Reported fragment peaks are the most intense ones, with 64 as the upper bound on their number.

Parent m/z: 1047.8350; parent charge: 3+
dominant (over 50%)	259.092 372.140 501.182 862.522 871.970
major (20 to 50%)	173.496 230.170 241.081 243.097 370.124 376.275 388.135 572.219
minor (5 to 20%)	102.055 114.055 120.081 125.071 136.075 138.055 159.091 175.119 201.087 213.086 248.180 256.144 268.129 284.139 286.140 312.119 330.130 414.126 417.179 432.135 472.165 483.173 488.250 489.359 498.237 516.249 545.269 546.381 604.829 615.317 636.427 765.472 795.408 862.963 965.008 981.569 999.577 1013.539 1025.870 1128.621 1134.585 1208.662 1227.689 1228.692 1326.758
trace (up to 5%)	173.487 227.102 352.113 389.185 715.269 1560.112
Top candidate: (ac)-AEEEALGGDSDPWPSTMVVEHPEFLK(tmt), 0.99
Modified residues: acetylation on the N-terminus and a TMT 6/10/11-plex tag on K26
Formula: C137[13C]4H210N31[15N]O47S
Theoretical neutral mass: 3140.4851 Da
Precursor error: -0.6 ppm
Peak assignments:
376.275  y1
489.359  y2
636.427  y3
765.472  y4
862.522  y5
999.577  y6
1128.621  y7
1227.689  y8
1326.758  y9
871.970  y13 2+
965.008  y14 2+
1013.539  y15 2+
114.055  b1
243.097  b2
372.140  b3
501.182  b4
572.219  b5
981.569  y6-H2O
862.963  y13-H2O 2+
483.173  b4-H2O
201.087  EA internal
213.086  DP internal
227.102  PE internal
241.081  EE-H2O internal
256.144  PW-CO internal
259.092  EE internal
268.129  PST-H2O internal
284.139  PW internal
286.140  PST internal
312.119  EEA-H2O internal
330.130  EEA internal
370.124  EEE-H2O internal
388.135  EEE internal
417.179  PSTM internal
516.249  PSTMV internal
615.317  PSTMVV internal
102.055  immonium E
120.081  immonium F
159.091  immonium W
230.170  intact tag
1228.692  y8 iso1

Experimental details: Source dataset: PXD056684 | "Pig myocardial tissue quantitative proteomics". Derived from Sus scrofa domesticus. Recorded for this sample: strain: Large White; material: myocardial tissue. Enzymatic digestion was performed using trypsin. MS instrument: Orbitrap Fusion | fragmentation: HCD.